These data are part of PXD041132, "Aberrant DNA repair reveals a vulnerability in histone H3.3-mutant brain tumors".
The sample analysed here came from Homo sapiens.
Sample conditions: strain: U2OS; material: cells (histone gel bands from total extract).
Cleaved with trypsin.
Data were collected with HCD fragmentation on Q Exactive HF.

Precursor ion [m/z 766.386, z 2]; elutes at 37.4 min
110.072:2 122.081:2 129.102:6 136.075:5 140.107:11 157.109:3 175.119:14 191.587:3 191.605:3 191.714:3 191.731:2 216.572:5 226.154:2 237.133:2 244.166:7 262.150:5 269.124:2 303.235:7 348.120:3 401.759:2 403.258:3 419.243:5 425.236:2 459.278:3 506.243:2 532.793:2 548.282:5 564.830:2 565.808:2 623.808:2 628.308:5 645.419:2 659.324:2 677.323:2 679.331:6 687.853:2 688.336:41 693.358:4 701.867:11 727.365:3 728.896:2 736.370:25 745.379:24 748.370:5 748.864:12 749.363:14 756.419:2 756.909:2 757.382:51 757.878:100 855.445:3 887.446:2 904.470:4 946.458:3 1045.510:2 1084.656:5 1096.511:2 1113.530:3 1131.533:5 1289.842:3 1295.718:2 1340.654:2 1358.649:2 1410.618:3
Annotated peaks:
y1 +R: 175.119
y3 +LM: 419.243
y4 +E: 548.282
y5 +E: 677.323
y7 +AR: 904.470
y11++: 701.867
b5: 628.308
b7 +AR: 855.445
b9 +EE: 1113.530
b11++ +LM: 679.331
y1-H2O: 157.109
y5-H2O: 659.324
y7-NH3: 887.446
y11-NH3++: 693.358
b2-NH3: 269.124
b9-NH3: 1096.511
prec-H2O++: 757.382
prec-NH3++: 757.878
Putative peptide: ERVNEAREELMR (prob. 0.99)
Bonds covered: 6 of 11; Residues whose order the peaks leave open: R2-E5, A6-R7, L10-M11